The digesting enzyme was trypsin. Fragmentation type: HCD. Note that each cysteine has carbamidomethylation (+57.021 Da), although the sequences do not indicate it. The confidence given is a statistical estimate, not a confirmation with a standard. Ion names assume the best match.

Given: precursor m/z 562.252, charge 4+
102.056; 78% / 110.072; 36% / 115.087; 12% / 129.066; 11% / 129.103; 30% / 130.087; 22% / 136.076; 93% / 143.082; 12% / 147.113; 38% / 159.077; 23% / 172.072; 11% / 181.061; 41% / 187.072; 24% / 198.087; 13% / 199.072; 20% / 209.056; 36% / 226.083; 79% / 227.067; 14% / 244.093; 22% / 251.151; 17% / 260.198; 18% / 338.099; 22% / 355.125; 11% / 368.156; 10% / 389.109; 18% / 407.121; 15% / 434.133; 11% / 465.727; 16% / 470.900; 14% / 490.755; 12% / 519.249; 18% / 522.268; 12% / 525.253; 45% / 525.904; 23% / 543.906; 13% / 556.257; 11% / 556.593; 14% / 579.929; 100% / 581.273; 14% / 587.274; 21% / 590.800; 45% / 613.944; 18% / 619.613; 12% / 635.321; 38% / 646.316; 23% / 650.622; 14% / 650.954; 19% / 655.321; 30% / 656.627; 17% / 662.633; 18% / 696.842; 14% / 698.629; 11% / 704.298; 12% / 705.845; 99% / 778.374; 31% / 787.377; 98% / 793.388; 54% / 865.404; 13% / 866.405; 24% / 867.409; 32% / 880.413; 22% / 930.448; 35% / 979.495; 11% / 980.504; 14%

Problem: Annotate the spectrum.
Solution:
a1 102.056
imm(H) 110.072
y1-18 129.103
y1-17 130.087
imm(Y) 136.076
y1 147.113
int SA 159.077
int NG 172.072
int GE 187.072
b2-18 226.083
b2-17 227.067
b2 244.093
int HL 251.151
y2 260.198
b3-18 355.125
int TEH 368.156
y8^2 465.727
y12^3 470.900
y9^2 522.268
y13^3 525.253
y15^3 587.274
y10^2 590.800
y5 635.321
y11-18^2 646.316
y11^2 655.321
y12-18^2 696.842
y12^2 705.845
y13-18^2 778.374
y13^2 787.377
y7 793.388
y15^2 880.413
y8 930.448

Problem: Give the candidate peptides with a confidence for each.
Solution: ENENGEYTEHLHSASCQIK
ID confidence: confident

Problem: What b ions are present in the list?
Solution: b2.

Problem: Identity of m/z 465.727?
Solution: m/z 465.727 is assigned as y8^2, that is, the last 8 residues (HSASCQIK), charge 2+.